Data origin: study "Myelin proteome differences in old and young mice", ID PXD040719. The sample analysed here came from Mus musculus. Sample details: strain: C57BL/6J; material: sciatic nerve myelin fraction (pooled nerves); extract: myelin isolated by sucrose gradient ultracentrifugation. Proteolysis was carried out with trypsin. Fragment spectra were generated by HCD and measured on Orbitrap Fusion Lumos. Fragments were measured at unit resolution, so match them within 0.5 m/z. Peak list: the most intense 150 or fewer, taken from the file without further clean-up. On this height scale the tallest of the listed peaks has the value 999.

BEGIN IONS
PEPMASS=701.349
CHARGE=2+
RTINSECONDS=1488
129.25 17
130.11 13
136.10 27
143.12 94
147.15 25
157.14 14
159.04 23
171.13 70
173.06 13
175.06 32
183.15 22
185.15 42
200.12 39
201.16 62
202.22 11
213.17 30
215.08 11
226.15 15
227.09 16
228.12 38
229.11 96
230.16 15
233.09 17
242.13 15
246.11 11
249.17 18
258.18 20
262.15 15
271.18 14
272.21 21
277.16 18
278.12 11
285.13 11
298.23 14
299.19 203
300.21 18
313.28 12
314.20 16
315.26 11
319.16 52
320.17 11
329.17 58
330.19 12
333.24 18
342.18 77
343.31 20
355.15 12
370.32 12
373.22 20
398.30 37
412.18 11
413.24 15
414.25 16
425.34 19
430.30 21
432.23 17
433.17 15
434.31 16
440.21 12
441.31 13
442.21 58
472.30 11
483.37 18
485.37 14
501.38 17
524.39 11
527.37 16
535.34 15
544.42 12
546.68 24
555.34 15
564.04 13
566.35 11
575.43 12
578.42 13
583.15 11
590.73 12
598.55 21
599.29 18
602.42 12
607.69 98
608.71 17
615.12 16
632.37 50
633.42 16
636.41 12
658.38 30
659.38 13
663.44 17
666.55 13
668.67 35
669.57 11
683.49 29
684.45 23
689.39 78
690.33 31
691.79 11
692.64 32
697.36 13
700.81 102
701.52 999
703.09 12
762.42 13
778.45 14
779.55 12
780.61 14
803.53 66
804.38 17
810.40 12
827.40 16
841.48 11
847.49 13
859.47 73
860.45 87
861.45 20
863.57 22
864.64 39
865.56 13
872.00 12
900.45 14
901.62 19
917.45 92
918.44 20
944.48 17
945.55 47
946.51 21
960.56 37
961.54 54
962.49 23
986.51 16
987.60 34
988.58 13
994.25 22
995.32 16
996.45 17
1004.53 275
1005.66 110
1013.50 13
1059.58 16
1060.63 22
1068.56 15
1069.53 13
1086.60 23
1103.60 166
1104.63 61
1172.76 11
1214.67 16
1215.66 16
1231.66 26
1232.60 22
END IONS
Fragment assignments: y1 +R 175.06, y2 +S 262.15, y3 +G 319.16, y4 +L 432.23, y5 +C 535.34, y6 +P 632.37, y7 +G 689.39, y8 +N 803.53, y9 +N 917.45, y10 +S 1004.53, y11 +V 1103.60, y12 +Q 1231.66, b2 +GI 171.13, b3 +Q 299.19, b4 +V 398.30, b5 +S 485.37, b6 +N 599.29, y1-H2O 157.14, y4-H2O 414.25, y9-NH3 900.45, y10-H2O 986.51, y11-NH3 1086.60, a2 143.12, a3 271.18, a4 370.32, precursor-H2O^2 692.64, y6 M+1 633.42, y7 M+1 690.33, y8 M+1 804.38, y9 M+1 918.44, y10 M+1 1005.66, y11 M+1 1104.63, y12 M+1 1232.60
Hits:
1. GIQVSNNGPCLGSR, 0.99
Mods: none
Share of listed intensity explained: 32%
Backbone bonds with an ion: 12 of 13
Organism: Mus musculus
Stretches of unproven order: G1-I2